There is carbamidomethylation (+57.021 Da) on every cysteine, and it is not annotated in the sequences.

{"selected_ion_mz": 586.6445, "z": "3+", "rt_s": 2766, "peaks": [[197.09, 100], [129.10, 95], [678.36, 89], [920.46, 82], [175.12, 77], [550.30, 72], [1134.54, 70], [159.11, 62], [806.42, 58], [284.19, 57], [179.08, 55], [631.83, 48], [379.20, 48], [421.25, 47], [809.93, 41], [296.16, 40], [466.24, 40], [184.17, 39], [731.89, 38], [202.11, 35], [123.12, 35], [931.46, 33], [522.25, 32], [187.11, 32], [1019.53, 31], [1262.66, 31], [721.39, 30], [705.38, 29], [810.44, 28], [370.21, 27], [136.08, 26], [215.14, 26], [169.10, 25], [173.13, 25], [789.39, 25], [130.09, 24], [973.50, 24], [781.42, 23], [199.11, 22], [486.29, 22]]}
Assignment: [Acetyl]-PGVTVKDVNQQEFVR (confidence 99%)
Intensity explained: 61%
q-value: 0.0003
Neutral mass: 1756.912 Da
Residues the ladder does not order: T4-V5, F13-V14
Ions assigned:
175.12 y1
421.25 y3
550.30 y4
678.36 y5
806.42 y6
920.46 y7
1019.53 y8
1134.54 y9
1262.66 y10
631.83 y10 2+
731.89 y12 2+
781.42 y13 2+
809.93 y14 2+
197.09 b2
296.16 b3
370.21 b7 2+
789.39 y6-NH3
179.08 b2-H2O
379.20 b4-H2O
721.39 b7-H2O
169.10 a2

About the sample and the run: The specimen is from Mus musculus. The proteins had been digested by trypsin. Fragment spectra were generated by HCD and measured on Q Exactive HF.